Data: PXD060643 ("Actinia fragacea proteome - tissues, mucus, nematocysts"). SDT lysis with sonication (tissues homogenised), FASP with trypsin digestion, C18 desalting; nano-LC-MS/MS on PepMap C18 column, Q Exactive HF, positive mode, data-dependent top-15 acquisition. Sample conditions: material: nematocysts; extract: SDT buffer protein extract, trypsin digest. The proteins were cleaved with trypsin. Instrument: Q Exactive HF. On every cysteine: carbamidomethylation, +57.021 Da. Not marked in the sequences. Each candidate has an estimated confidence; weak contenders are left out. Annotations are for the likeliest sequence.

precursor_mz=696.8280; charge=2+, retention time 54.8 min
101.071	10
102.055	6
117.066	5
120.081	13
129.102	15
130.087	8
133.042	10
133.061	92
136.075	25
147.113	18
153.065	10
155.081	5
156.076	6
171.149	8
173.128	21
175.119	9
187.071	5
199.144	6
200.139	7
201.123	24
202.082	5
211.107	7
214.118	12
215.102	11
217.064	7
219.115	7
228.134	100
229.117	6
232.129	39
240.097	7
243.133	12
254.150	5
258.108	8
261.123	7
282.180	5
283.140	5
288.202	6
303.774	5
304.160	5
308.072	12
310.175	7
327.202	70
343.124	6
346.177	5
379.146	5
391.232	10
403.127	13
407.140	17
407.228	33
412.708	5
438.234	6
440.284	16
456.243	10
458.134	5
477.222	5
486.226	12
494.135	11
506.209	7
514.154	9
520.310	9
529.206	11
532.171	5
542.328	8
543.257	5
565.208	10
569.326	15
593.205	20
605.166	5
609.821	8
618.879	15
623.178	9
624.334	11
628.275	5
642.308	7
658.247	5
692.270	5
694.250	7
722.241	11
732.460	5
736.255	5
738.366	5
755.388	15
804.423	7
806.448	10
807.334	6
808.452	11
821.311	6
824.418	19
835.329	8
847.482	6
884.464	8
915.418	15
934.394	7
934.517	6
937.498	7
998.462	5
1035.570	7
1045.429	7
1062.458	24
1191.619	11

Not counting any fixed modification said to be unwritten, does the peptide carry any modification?
Yes, specifically oxidation on M9.

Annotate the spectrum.
y1 +N	133.061
y2 +V	232.129
b2 +IN	228.134
b3 +V	327.202
b4 +L	440.284
b5 +E	569.326
b7 +GE	755.388
b8 +C	915.418
b9 +M[+15.9949]	1062.458
y2-H2O	214.118
y2-NH3	215.102
b2-NH3	211.107
b3-NH3	310.175
b7-NH3	738.366
b9-CH4SO	998.462
b9-NH3	1045.429
a2	200.139
internal-M[+15.9949]VV	346.177
internal-CM[+15.9949]V	407.140
internal-NVLE	456.243
internal-GECM[+15.9949]	494.135
internal-CM[+15.9949]VV	506.209
imm(E)	102.055
imm(C(cam))	133.042

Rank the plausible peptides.
- INVLEGECM[+15.9949]VVN | 0.99